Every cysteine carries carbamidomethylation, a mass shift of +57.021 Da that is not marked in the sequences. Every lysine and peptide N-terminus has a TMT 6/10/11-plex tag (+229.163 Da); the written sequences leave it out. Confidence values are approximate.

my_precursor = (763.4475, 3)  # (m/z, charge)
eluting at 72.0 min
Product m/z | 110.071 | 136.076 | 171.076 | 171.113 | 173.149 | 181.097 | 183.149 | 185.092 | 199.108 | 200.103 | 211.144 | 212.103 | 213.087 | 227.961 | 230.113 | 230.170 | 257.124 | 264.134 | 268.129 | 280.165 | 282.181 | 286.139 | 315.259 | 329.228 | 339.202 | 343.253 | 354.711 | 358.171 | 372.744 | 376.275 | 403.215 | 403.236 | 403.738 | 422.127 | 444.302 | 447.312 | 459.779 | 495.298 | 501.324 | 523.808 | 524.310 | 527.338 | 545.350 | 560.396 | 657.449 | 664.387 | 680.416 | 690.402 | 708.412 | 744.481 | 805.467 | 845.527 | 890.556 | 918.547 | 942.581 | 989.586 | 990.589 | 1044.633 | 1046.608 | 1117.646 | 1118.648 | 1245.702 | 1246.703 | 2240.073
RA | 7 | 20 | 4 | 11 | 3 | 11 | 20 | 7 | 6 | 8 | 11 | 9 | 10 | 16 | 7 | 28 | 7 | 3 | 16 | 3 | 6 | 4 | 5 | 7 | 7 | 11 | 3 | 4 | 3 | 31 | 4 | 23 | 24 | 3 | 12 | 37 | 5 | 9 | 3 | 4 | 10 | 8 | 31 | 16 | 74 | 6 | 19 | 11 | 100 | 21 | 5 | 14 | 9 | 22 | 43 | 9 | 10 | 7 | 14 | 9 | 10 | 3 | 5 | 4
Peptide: LTTYPLAGAQTPTSPLAK
Conf.: secure, 99%
Other contenders: n/a
Backbone bonds with an ion: 17 of 17 | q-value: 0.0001 | Stretches of unproven order: none
Explained peaks:
708.41 → b4
657.45 → y4
942.58 → y7
447.31 → y2
545.35 → b3
376.28 → y1
230.17 → intact tag
918.55 → b6
744.48 → y5
136.08 → Y immonium
183.15 → int. PL-CO
680.42 → a4
560.40 → y3
268.13 → int. PTS-H2O
845.53 → y6
1046.61 → b8
444.30 → b2
211.14 → int. PL
343.25 → b1
181.10 → int. TP-H2O
690.40 → b4-H2O
171.11 → int. TP-CO
1118.65 → b9 M+1
990.59 → b7 M+1
212.10 → int. QT-H2O
1117.65 → b9
890.56 → a6
989.59 → b7
200.10 → int. AQ
527.34 → b3-H2O
257.12 → int. GAQ
230.11 → int. QT
185.09 → int. SP
329.23 → y4^2+
339.20 → int. PLAG
282.18 → int. PLA
199.11 → int. TP
805.47 → b5
315.26 → a1
1246.70 → b10 M+1
286.14 → int. PTS
358.17 → int. GAQT
1245.70 → b10
372.74 → y5^2+

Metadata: Material from Drosophila melanogaster was analysed. Recorded for this sample: material: embryos; time: 18-24 h after egg laying; extract: anti-HA immunoprecipitation; mixed conditions: BRWD3-HA IP and Oregon-R control IP, 3 replicates each. For digestion, trypsin was used. Fragmentation: HCD; instrument: Orbitrap Fusion.